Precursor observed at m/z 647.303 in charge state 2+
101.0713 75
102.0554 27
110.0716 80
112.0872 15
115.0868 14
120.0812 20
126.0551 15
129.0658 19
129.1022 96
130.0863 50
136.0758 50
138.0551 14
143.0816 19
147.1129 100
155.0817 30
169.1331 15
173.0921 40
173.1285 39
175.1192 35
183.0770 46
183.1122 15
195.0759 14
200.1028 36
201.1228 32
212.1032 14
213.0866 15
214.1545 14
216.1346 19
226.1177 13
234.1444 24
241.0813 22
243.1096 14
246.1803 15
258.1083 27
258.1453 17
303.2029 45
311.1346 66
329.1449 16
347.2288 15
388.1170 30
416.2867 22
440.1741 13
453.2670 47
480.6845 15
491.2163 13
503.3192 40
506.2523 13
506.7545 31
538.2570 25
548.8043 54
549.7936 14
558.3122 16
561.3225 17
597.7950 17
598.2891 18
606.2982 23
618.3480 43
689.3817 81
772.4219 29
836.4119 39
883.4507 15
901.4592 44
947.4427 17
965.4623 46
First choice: EAQEM[Oxidation]ADSLGVK - 99%
Modifications: oxidation on M5 | Matched intensity: 51% | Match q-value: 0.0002 | Observed mass: 1292.591 Da | Order not fixed by the main ion series: E1-Q3
Marked peaks: y1 at 147.11, y2 at 246.18, y3 at 303.20, y4 at 416.29, y5 at 503.32, y6 at 618.35, y7 at 689.38, y8 at 836.41, y9 at 965.46, b3 at 329.14, y1-H2O at 129.10, y1-NH3 at 130.09, y8-CH4SO at 772.42, y9-CH4SO at 901.46, y9-H2O at 947.44, y10-H2O++ at 538.26, b2-H2O at 183.08, b3-H2O at 311.13, b4-H2O at 440.17, a1 at 102.06, a2 at 173.09, int SLG at 258.15, Q immonium at 101.07

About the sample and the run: Biological source: Drosophila melanogaster. Protein cleavage by trypsin. Fragmentation: HCD; instrument: Q Exactive.